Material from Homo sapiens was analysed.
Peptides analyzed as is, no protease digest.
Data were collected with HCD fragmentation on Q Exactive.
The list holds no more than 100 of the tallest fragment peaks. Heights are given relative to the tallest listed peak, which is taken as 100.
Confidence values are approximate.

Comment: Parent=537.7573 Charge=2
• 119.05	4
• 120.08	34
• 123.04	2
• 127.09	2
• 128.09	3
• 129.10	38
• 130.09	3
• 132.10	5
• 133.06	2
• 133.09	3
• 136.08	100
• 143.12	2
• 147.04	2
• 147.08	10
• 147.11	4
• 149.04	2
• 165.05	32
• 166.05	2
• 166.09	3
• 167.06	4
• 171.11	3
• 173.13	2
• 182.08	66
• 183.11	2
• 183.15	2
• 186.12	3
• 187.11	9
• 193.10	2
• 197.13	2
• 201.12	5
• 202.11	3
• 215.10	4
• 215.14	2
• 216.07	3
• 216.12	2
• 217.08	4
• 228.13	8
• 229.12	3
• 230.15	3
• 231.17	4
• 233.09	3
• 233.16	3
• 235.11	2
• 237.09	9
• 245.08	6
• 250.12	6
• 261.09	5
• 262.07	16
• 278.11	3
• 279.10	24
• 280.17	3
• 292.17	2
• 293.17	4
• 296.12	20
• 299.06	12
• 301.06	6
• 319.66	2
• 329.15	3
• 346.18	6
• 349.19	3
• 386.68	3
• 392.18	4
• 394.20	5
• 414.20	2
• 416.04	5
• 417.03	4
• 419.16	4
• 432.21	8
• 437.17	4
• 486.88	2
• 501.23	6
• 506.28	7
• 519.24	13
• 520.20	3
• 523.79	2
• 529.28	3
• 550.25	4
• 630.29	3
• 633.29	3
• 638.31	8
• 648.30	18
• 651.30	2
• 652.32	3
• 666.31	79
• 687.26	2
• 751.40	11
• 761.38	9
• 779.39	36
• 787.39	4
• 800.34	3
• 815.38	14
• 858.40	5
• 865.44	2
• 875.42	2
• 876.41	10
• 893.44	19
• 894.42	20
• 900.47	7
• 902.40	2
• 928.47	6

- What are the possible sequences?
  KTSDSFLNY (high, 99%)

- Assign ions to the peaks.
  * 182.08 = y1
* 296.12 = y2
* 230.15 = b2
* 432.21 = b4
* 519.24 = b5
* 666.31 = b6
* 779.39 = b7
* 893.44 = b8
* 278.11 = y2-H2O
* 279.10 = y2-NH3
* 392.18 = y3-NH3
* 414.20 = b4-H2O
* 501.23 = b5-H2O
* 648.30 = b6-H2O
* 761.38 = b7-H2O
* 875.42 = b8-H2O
* 876.41 = b8-NH3
* 638.31 = a6
* 751.40 = a7
* 865.44 = a8
* 228.13 = int. LN
* 235.11 = int. SF
* 437.17 = int. SDSF
* 120.08 = immonium F
* 136.08 = immonium Y